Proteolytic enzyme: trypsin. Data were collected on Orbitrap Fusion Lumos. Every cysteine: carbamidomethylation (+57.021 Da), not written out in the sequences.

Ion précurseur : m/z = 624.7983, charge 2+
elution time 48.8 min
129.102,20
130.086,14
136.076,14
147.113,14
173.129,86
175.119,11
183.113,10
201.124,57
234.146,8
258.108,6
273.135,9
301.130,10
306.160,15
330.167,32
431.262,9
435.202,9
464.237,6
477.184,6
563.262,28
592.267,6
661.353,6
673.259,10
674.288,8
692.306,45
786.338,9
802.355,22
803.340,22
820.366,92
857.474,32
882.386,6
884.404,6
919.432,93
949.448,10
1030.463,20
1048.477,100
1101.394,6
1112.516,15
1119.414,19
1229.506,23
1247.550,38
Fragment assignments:
y8 1048.48
y7 919.43
y6 820.37
a2 173.13
b2 201.12
y5 692.31
b3 330.17
y4 563.26
y6-NH3 803.34
y6-H2O 802.36
y8-H2O 1030.46
y2 306.16
y1 175.12
b2-H2O 183.11
y3 435.20
y5-H2O 674.29
internal QE 258.11
Candidate sequences:
- SLEVQEQEMR	secure, 99%
Elemental formula: C50H85N15O20S | Intensity explained: 69% | Bond coverage: 8 of 9 | Order not shown by the fragments: S1-L2
Apparently also in the isolation window: HYEDQLTESK, 2+, precursor 625.29. Ions: y1 147.11, y2 234.15, b2 301.13, y4 464.24, b5 673.26, b6 786.34, y8 949.45, y9 1112.52